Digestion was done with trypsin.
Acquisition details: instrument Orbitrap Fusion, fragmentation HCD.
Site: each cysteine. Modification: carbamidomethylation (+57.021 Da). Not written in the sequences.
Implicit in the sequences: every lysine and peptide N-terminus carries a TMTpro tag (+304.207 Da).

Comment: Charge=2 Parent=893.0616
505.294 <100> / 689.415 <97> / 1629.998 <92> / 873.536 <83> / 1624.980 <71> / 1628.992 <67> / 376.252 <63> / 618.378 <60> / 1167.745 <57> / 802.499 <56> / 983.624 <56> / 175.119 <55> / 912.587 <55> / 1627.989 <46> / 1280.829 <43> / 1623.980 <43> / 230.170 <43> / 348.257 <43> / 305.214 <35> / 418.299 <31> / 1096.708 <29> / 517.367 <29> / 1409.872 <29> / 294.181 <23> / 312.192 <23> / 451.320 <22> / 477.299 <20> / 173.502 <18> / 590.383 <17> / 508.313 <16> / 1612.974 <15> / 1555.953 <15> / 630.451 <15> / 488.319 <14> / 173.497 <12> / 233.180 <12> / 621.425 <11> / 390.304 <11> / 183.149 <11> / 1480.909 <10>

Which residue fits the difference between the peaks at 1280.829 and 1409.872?
Difference 129.043, in line with glutamate (E) (residue mass 129.043).

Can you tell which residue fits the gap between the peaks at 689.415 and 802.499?
Gap 113.084: leucine or isoleucine (L/I), residue mass 113.084.

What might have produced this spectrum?
AEIAIAPLTITLVR
Est. probability: 0.99

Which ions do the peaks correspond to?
{"b2": 505.294, "b4": 689.415, "b6": 873.536, "b1": 376.252, "b3": 618.378, "y11": 1167.745, "b5": 802.499, "y9": 983.624, "y1": 175.119, "y8": 912.587, "y12": 1280.829, "a1": 348.257, "intact tag": 305.214, "y10": 1096.708, "y13": 1409.872, "PLT-H2O internal": 294.181, "PLT internal": 312.192, "a2": 477.299, "a3": 590.383, "y4": 488.319}

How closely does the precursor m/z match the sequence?
The mass error is -0.5 ppm, as the calculated m/z is 893.0621.

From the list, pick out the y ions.
y1, y4, y8, y9, y10, y11, y12 and y13.

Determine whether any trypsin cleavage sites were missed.
The peptide contains none.

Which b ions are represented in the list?
b1, b2, b3, b4, b5 and b6.